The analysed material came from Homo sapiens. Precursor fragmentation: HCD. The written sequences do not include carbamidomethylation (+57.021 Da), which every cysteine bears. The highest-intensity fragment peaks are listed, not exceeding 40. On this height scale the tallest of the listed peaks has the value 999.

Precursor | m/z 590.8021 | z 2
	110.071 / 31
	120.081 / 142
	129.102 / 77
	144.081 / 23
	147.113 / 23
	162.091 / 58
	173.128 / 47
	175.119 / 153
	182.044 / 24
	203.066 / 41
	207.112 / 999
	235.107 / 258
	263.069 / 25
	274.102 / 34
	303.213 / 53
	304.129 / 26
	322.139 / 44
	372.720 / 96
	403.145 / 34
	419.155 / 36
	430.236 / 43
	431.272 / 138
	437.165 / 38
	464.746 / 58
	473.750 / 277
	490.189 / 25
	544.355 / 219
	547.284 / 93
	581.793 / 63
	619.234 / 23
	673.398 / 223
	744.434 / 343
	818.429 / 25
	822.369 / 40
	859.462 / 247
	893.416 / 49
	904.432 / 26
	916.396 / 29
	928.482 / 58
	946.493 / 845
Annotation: 175.12: y1 | 303.21: y2 | 431.27: y3 | 544.36: y4 | 673.40: y5 | 744.43: y6 | 372.72: y6++ | 859.46: y7 | 430.24: y7++ | 946.49: y8 | 473.75: y8++ | 547.28: y9++ | 235.11: b2 | 322.14: b3 | 437.17: b4 | 928.48: y8-H2O | 464.75: y8-H2O++ | 304.13: b3-H2O | 419.16: b4-H2O | 490.19: b5-H2O | 619.23: b6-H2O | 207.11: a2 | 581.79: prec-H2O++ | 203.07: int(SD) | 274.10: int(SDA) | 403.15: int(SDAE) | 120.08: imm. F
Interpretation: SFSDAEIQKR, probability 99%
PTMs: none
Calculated mass: 1179.5884 Da
Intensity explained: 91%
Bonds covered: 9 of 9
Precursor neutral mass: 1179.590 Da
Order not shown by the fragments: none